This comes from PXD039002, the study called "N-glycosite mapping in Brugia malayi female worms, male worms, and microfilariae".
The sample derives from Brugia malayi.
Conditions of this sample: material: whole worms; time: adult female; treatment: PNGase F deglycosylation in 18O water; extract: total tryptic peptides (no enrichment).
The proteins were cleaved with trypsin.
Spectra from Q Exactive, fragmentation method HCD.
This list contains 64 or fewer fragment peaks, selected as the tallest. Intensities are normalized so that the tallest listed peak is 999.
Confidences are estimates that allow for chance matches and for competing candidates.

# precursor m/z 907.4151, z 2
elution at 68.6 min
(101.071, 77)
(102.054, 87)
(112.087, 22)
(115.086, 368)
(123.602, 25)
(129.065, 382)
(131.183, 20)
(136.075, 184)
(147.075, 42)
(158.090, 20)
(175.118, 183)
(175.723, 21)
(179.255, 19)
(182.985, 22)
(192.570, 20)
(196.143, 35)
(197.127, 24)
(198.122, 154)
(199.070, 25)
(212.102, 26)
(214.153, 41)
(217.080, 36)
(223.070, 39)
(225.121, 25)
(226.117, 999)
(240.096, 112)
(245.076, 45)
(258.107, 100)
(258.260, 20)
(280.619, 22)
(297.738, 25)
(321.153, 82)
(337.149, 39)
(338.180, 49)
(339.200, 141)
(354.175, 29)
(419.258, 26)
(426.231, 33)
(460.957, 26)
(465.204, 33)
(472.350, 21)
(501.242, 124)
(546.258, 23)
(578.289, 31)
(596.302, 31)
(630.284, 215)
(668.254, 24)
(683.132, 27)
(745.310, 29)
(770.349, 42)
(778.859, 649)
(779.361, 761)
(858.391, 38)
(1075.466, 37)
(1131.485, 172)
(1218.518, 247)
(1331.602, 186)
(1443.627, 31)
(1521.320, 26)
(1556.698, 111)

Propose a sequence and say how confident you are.
EQPQLSGSELDEYYR 0.99

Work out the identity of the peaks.
immonium Q = 101.071 | a1+ = 102.054 | immonium R-NH3 = 112.087 | immonium Y = 136.075 | y1-NH3+ = 158.090 | y1+ = 175.118 | int QP-CO = 198.122 | int SE-H2O = 199.070 | int SE = 217.080 | int QP = 226.117 | b2-H2O+ = 240.096 | int DE = 245.076 | b2+ = 258.107 | y2-NH3+ = 321.153 | b3-H2O+ = 337.149 | y2+ = 338.180 | int PQL = 339.200 | int QPQ = 354.175 | int PQLS = 426.231 | b4-H2O+ = 465.204 | y3+ = 501.242 | b5-H2O+ = 578.289 | b5+ = 596.302 | y4+ = 630.284 | y5+ = 745.310 | y13-NH3++ = 770.349 | y13++ = 778.859 | y13++ isotope = 779.361 | y6+ = 858.391 | y9+ = 1131.485 | y10+ = 1218.518 | y11+ = 1331.602 | y13+ = 1556.698

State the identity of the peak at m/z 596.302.
At m/z 596.302 the ion is b5+, which denotes the first 5 residues (EQPQL), charge 1+.

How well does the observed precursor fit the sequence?
The mass error is -0.5 ppm, as the calculated m/z is 907.4156.